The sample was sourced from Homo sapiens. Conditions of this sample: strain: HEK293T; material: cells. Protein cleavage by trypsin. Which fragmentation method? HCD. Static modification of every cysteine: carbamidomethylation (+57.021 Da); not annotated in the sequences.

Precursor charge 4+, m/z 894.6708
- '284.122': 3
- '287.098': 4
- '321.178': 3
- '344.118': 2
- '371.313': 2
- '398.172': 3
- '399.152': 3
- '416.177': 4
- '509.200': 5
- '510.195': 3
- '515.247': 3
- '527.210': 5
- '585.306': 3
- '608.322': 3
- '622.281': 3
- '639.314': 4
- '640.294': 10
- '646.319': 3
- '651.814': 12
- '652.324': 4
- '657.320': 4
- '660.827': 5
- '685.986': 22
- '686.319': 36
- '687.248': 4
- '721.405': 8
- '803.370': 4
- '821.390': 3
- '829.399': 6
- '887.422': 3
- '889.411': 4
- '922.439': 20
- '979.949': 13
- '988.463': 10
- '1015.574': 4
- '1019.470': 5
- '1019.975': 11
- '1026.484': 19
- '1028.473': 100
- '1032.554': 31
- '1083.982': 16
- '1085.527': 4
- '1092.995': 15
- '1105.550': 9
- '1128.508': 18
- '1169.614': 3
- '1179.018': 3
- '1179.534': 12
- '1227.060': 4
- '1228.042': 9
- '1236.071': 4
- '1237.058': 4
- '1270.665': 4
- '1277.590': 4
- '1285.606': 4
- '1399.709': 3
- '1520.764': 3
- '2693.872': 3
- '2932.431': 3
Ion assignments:
y3+: 321.18
y6+: 608.32
y7+: 721.41
y10+: 1032.55
y11+: 1169.61
y11++: 585.31
y12+: 1270.67
y13+: 1399.71
y15++: 829.40
y17++: 922.44
y18++: 979.95
y19++: 1028.47
y19+++: 685.99
y20++: 1093.00
y21++: 1128.51
y22++: 1179.02
y23++: 1236.07
y24++: 1285.61
b3+: 287.10
b4+: 344.12
b7+: 657.32
b11+: 1105.55
y19-H2O++: 1019.47
y19-NH3++: 1019.98
y20-H2O++: 1083.98
y23-H2O++: 1227.06
b6-NH3+: 527.21
b7-H2O+: 639.31
b7-NH3+: 640.29
b8-NH3+: 803.37
b9-H2O+: 889.41
b10-H2O+: 988.46
int PDA: 284.12
int PDAD: 399.15
int NTAE: 416.18
y19+++ 13C: 686.32
Rank 1: NGDGSLLYSVVNTAEPDADEEETHPVDLSSLSSK (0.99)
Modifications: none | Elemental formula: C150H235N39O62 | Theoretical neutral mass: 3574.6435 Da | Error: +3.0 ppm | Share of listed intensity explained: 78% | Backbone bonds with an ion: 19 of 33 | Source protein: Bromodomain-containing protein 9 (BRD9, Q9H8M2) | Measured neutral mass: 3574.654 Da